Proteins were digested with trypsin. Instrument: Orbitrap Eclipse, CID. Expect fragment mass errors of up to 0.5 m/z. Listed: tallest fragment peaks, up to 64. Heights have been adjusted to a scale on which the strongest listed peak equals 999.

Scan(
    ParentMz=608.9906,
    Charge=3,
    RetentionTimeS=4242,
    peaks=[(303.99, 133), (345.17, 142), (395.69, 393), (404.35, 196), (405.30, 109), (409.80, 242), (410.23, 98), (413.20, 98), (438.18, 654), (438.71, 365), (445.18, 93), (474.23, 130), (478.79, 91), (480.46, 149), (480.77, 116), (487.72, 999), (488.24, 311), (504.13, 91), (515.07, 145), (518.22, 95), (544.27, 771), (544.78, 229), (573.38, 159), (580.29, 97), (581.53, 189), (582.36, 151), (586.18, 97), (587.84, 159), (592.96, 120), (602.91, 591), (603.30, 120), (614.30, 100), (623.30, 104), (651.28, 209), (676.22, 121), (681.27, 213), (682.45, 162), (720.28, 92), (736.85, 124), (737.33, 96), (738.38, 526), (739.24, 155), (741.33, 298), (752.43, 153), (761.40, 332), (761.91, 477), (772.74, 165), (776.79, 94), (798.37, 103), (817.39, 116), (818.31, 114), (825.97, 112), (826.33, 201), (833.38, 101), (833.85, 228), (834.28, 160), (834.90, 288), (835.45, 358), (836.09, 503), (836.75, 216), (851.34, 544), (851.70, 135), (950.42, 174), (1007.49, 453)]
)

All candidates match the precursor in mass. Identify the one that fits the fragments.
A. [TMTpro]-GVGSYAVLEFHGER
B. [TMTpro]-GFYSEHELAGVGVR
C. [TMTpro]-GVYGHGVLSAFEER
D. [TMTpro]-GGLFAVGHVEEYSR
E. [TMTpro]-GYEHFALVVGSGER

Candidate C.

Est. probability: 0.99
What each peak is: 487.72 is b7++, 544.27 is b8++, 438.18 is b6++, 602.91 is prec-H2O+++, 851.34 is y7, 738.38 is y6, 1007.49 is y9, 761.40 is b12++, 409.80 is b5++, 681.27 is b4, 651.28 is y5, 950.42 is y8, 587.84 is b9++, 739.24 is y6 M+1, 303.99 is y2, 825.97 is b13++, 623.30 is b10++, 580.29 is y4, 720.28 is y6-H2O